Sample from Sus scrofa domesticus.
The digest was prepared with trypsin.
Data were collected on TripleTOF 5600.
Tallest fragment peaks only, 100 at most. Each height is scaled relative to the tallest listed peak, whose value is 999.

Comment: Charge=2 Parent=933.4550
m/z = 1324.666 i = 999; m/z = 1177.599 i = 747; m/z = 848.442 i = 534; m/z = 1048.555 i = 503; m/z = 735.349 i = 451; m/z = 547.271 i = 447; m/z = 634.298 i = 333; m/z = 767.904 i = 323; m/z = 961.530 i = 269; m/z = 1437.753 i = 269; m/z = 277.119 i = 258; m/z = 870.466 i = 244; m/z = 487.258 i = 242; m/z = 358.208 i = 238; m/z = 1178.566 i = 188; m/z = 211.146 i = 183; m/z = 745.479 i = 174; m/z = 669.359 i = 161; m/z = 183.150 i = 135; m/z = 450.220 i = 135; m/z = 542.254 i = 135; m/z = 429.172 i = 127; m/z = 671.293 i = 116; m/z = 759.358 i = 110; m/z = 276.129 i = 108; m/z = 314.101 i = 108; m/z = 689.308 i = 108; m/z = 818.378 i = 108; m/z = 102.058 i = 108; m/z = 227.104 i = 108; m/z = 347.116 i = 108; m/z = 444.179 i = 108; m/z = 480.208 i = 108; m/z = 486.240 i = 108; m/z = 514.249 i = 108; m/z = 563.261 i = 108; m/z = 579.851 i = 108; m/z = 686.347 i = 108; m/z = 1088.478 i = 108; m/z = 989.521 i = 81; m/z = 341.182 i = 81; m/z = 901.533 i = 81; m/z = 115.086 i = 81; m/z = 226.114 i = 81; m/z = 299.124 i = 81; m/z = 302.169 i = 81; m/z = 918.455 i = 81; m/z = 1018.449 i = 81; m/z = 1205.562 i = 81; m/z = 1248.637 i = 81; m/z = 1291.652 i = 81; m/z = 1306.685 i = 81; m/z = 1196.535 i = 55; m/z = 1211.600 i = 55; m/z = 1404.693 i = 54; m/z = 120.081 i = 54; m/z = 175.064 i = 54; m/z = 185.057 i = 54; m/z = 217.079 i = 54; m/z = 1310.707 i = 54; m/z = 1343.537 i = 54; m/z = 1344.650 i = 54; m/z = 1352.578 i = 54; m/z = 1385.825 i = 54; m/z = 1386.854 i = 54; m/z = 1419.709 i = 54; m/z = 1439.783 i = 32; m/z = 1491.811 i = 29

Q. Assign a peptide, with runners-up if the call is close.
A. DSEPLFESLLTSPSSEK
Chance of being right: 0.99

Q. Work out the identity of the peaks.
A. 1324.666 [y12], 1177.599 [y11], 848.442 [y8], 1048.555 [y10], 735.349 [y7], 547.271 [y5], 634.298 [y6], 767.904 [y14 2+], 961.530 [y9], 1437.753 [y13], 277.119 [FE internal], 487.258 [EPLF internal], 211.146 [PL internal], 183.150 [PL-CO internal], 450.220 [y4], 542.254 [b5], 671.293 [b6-H2O], 314.101 [b3-H2O], 689.308 [b6], 227.104 [EP internal], 514.249 [a5], 302.169 [LTS internal], 120.081 [imm(F)], 185.057 [b2-H2O], 1419.709 [y13-H2O]

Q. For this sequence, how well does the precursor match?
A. Referenced to the computed m/z of 933.4544, the error is +0.7 ppm.

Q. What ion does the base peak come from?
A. It is y12 at m/z 1324.666: the last 12 residues (FESLLTSPSSEK), charge 1+.

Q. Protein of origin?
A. Golgi associated RAB2 interactor protein-like Rab2B-binding domain-containing protein (A0A4X1UAB8), residues 99 to 115 (not unique: other genes encoding it, 1).

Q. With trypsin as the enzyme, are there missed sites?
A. None.